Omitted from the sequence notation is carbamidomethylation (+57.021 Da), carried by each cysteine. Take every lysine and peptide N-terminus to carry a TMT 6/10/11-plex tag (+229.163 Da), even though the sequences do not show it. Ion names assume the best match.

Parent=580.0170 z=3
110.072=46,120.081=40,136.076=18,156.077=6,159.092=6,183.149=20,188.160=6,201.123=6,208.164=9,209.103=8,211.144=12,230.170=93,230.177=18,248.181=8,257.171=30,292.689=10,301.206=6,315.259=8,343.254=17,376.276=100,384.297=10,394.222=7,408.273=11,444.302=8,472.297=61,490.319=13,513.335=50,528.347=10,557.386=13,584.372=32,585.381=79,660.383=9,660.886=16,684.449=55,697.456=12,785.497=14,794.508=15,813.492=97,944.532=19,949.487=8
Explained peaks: 376.28 -> y1 | 513.34 -> y2 | 257.17 -> y2(2+) | 584.37 -> y3 | 292.69 -> y3(2+) | 697.46 -> y4 | 794.51 -> y5 | 343.25 -> b1 | 472.30 -> b2 | 585.38 -> b3 | 684.45 -> b4 | 813.49 -> b5 | 944.53 -> b6 | 315.26 -> a1 | 444.30 -> a2 | 557.39 -> a3 | 785.50 -> a5 | 183.15 -> int PL-28 | 209.10 -> int AH | 211.14 -> int PL | 110.07 -> imm H | 230.17 -> tag ion
Match: LQ(+0.98)IVEMPLAHK (confidence 99%)
Modifications: deamidation on Q2 | Mass error: +1.6 ppm | Explained intensity: 79% | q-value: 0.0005 | Taxon: Homo sapiens | Precursor neutral mass: 1737.029 Da | Order not shown by the fragments: none

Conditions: The specimen is from Homo sapiens. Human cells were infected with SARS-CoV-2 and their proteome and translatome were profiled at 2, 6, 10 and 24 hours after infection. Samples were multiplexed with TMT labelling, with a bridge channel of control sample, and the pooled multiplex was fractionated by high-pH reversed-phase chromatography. Sample conditions: run type: fraction series; material: cells; fraction: 5. The peptides come from proteins digested with trypsin. Fragmentation: HCD; instrument: Q Exactive HF.